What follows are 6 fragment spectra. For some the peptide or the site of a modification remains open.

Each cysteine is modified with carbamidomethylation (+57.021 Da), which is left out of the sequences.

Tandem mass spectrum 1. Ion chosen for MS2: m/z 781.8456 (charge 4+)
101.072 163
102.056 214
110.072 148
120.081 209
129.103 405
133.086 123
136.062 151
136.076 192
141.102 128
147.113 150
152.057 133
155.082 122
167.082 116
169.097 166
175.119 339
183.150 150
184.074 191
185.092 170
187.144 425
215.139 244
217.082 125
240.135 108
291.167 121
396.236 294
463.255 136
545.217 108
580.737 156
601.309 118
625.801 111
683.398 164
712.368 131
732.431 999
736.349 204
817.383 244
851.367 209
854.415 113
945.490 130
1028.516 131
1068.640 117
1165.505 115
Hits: {"VPSRVPS[+79.9663]SVGEEGDHTMINEADGSESQTK isolated at M+1": "15%", "VPSRVPSS[+79.9663]VGEEGDHTMINEADGSESQTK isolated at M+1": "15%", "VPSRVPSSVGEEGDHT[+79.9663]MINEADGSESQTK isolated at M+1": "15%", "VPS[+79.9663]RVPSSVGEEGDHTMINEADGSESQTK isolated at M+1": "10%"}
The peaks do not settle the modification site.
What each peak is, assuming the first: Imm-Q at 101.072 | Imm-E at 102.056 | Imm-H at 110.072 | y1-18 at 129.103 | y1 at 147.113 | y4 at 463.255 | y7 at 736.349 | y8 at 851.367 | y11 at 1165.505

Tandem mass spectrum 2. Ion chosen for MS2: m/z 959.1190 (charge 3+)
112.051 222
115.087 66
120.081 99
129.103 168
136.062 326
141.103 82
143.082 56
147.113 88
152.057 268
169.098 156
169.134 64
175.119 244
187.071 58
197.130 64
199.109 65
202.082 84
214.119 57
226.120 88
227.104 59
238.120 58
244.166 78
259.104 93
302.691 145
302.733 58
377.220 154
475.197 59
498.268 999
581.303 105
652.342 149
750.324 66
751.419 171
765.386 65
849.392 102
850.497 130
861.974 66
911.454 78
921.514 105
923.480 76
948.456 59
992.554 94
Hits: {"SNGEPPVT[+79.9663]PTKGGPATAAAAAVVAT[+79.9663]PPER isolated at M+1": "60%", "SNGEPPVTPTKGGPAT[+79.9663]AAAAAVVAT[+79.9663]PPER isolated at M+1": "15%", "SNGEPPVTPT[+79.9663]KGGPATAAAAAVVAT[+79.9663]PPER isolated at M+1": "10%"}
The peaks do not settle the modification site.
Protein: DUF625 domain-containing protein (NCU06389, V5INY8)
What each peak is, assuming the first: internal-AA-28 at 115.087 | internal-PA-28 at 141.103 | internal-AA at 143.082 | internal-PA at 169.098 | internal-PV-28 at 169.134 | y1 at 175.119 | internal-GE at 187.071 | internal-PV at 197.130 | internal-PT at 199.109 | b2 at 202.082 | internal-AAA at 214.119 | internal-GPA at 226.120 | internal-EP at 227.104 | b3 at 259.104 | internal-PPVT[+79.9663] at 475.197 | y4 at 498.268 | y5-98 at 581.303 | y6-98 at 652.342 | y6 at 750.324 | y7 at 849.392 | y9-98 at 921.514 | y8 at 948.456 | y10-98 at 992.554

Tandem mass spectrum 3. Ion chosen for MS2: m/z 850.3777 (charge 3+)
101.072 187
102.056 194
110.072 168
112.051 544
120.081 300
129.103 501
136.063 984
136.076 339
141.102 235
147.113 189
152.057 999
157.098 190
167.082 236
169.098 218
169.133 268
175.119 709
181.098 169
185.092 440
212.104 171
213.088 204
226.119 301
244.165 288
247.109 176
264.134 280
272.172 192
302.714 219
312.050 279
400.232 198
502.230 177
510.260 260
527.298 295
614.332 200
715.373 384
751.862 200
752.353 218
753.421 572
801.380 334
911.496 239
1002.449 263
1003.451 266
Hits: {"QYTT[+79.9663]PPHTFTTTT[+79.9663]PVTSPAPSR isolated at M+1": "15%", "QYTT[+79.9663]PPHTFTT[+79.9663]TTPVTSPAPSR isolated at M+1": "5%", "QYTT[+79.9663]PPHTFTTT[+79.9663]TPVTSPAPSR isolated at M+1": "5%"}
The peaks do not settle the modification site.
What each peak is, assuming the first: a1 at 101.072 | Imm-H at 110.072 | Imm-F at 120.081 | Imm-Y at 136.076 | y1 at 175.119 | a2 at 264.134 | y5-17 at 510.260 | y5 at 527.298 | y6 at 614.332 | y7 at 715.373 | y9 at 911.496

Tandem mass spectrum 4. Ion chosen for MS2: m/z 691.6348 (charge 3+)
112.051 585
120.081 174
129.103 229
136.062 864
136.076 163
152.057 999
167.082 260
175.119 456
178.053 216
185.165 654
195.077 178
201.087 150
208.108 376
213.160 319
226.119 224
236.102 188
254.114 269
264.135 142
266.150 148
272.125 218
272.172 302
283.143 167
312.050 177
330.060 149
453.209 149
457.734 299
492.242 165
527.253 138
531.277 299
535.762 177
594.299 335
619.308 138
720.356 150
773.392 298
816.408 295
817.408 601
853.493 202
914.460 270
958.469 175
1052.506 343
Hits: {"T[+79.9663]SSAAAMNDLAGQGGQTGTPR isolated at M+2": "15%", "TSS[+79.9663]AAAMNDLAGQGGQTGTPR isolated at M+2": "15%", "TS[+79.9663]SAAAMNDLAGQGGQTGTPR isolated at M+2": "15%"}
The peaks do not settle the modification site.
What each peak is, assuming the first: y1 at 175.119 | y5(2+) at 266.150 | y2 at 272.172 | y8 at 773.392 | y10 at 958.469

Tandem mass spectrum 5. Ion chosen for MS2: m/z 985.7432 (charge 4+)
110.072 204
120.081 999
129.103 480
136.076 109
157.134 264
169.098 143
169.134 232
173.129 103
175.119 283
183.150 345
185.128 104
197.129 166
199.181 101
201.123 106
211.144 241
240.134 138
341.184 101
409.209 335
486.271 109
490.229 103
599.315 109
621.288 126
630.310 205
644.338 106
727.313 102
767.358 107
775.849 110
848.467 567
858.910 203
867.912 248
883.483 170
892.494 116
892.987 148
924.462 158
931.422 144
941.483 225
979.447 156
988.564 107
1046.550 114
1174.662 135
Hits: {"AIPRPQQGHSTNSSESGIPIPVSGISS[+79.9663]PTKPTSAFGLR isolated at M+1": "45%", "AIPRPQQGHSTNSSESGIPIPVSGIS[+79.9663]SPTKPTSAFGLR isolated at M+1": "10%", "AIPRPQQGHSTNSSESGIPIPVS[+79.9663]GISSPTKPTSAFGLR isolated at M+1": "5%"}
The peaks do not settle the modification site.
What each peak is, assuming the first: Imm-H at 110.072 | Imm-F at 120.081 | a2 at 157.134 | internal-PV-28 at 169.134 | internal-IS-28 at 173.129 | y1 at 175.119 | internal-IP-28 at 183.150 | b2 at 185.128 | internal-PV at 197.129 | internal-IS at 201.123 | internal-IP at 211.144 | internal-PVSG at 341.184 | b12(2+) at 644.338 | b8 at 848.467 | b17-18(2+) at 858.910 | b17(2+) at 867.912 | y18-98(2+) at 892.494 | b18(2+) at 924.462 | y18(2+) at 941.483 | y20(2+) at 1046.550 | y11 at 1174.662

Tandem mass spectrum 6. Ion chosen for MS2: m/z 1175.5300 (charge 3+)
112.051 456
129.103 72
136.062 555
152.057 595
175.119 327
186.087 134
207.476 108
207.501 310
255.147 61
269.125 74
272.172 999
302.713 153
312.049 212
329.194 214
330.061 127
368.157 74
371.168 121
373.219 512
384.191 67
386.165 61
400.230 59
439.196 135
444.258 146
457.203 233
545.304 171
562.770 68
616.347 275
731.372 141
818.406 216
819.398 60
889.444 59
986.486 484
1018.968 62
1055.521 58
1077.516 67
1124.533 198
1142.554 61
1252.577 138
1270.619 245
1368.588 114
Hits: {"AASSGTPTNAGANTNANANANATIGASS[+79.9663]PASDATATPR isolated at M+1": "35%", "AASSGTPTN[+0.9840]AGANTNANANANATIGASS[+79.9663]PASDATATPR": "10%", "AASSGTPTNAGANTN[+0.9840]ANANANATIGASS[+79.9663]PASDATATPR": "10%", "AASSGTPTNAGAN[+0.9840]TNANANANATIGASS[+79.9663]PASDATATPR": "10%"}
A deamidated peptide is hard to tell from a heavier isotope of the unmodified one.
What each peak is, assuming the first: y1 at 175.119 | internal-NA at 186.087 | y2-17 at 255.147 | y2 at 272.172 | internal-NANA at 371.168 | y3 at 373.219 | internal-PTNA at 384.191 | y4 at 444.258 | b6-18 at 457.203 | y5 at 545.304 | y6 at 616.347 | y7 at 731.372 | y8 at 818.406 | y9 at 889.444 | y10 at 986.486 | y11-98 at 1055.521 | parent-98(3+) at 1142.554 | y14-98 at 1270.619 | y14 at 1368.588

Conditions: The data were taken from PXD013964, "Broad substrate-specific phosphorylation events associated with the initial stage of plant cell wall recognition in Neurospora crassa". Species of origin: Neurospora crassa. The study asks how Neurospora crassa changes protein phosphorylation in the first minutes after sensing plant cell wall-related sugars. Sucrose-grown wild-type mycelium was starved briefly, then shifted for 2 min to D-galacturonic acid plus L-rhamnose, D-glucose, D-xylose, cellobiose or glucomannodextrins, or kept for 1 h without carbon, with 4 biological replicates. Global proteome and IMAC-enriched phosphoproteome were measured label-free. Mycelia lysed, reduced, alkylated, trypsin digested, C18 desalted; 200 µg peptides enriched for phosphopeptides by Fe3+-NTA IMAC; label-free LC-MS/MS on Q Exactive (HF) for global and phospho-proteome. Proteins were subjected to digestion with trypsin.